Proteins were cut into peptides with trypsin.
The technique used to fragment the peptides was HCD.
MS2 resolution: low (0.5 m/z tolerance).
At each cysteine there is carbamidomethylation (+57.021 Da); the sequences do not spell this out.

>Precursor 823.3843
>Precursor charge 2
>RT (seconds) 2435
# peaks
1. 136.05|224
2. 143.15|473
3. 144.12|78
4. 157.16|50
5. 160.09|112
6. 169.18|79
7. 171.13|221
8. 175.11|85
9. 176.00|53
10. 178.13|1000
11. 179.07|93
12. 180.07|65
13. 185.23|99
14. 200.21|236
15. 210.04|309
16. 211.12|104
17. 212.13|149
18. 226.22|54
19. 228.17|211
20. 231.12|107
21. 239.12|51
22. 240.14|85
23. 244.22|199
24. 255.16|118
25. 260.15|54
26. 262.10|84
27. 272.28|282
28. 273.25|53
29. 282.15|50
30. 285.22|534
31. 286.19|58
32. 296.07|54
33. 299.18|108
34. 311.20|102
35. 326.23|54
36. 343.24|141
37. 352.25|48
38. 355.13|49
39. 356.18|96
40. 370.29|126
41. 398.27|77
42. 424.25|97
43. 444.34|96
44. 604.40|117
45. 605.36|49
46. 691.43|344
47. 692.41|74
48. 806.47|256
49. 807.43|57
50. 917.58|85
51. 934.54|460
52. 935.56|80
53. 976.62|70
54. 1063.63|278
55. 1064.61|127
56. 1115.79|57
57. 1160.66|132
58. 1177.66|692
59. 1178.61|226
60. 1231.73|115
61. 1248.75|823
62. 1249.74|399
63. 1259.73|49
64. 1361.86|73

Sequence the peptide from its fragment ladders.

The neutral mass calculated from the precursor m/z 823.3843 and charge 2+ is 1644.754 Da.

From the C-terminus, the y series, with water plus one proton (19.018) as its origin:
y1 175.11: +156.09 = R
y2 272.28: +97.17 = P
y3 343.24: +70.96 = A
y4 444.34: +101.10 = T
y5 604.40: +160.06 = C(+57.02)
y6 691.43: +87.03 = S
y7 806.47: +115.04 = D
y8 934.54: +128.07 = K/Q
y9 1063.63: +129.09 = E
y10 1177.66: +114.03 = N
y11 1248.75: +71.09 = A
y12 1361.86: +113.11 = L/I
MH+ - last y ion: 283.90 = a gap, perhaps F + H, or H + M(+15.99), or K/Q + R

Here is the b series, read from the N-terminus and starting from a proton (1.007):
b2 171.13: +170.12 = a gap, perhaps A + V, or G + L/I
b3 285.22: +114.09 = N
b4 398.27: +113.05 = L/I

What the steps support is [gap 170.12]NLANE(K/Q)DSCTAPR; they leave the rest open. I and L are not distinguished.

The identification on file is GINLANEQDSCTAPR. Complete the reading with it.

170.12: GI, 170.106 by calculation
Its calculated mass is 1644.753 Da, and the precursor gives 1644.754.

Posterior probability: 0.99
Assignments:
1248.75 y11
1177.66 y10
285.22 b3
143.15 a2
934.54 y8
1249.74 y11 13C
691.43 y6
272.28 y2
1063.63 y9
806.47 y7
1178.61 y10 13C
171.13 b2
343.24 y3
1160.66 y10-NH3
1064.61 y9 13C
370.29 a4
255.16 y2-NH3
604.40 y5
444.34 y4
175.11 y1
917.58 y8-NH3
935.56 y8 13C
398.27 b4
692.41 y6 13C
1361.86 y12
807.43 y7 13C
326.23 y3-NH3
157.16 y1-H2O
605.36 y5 13C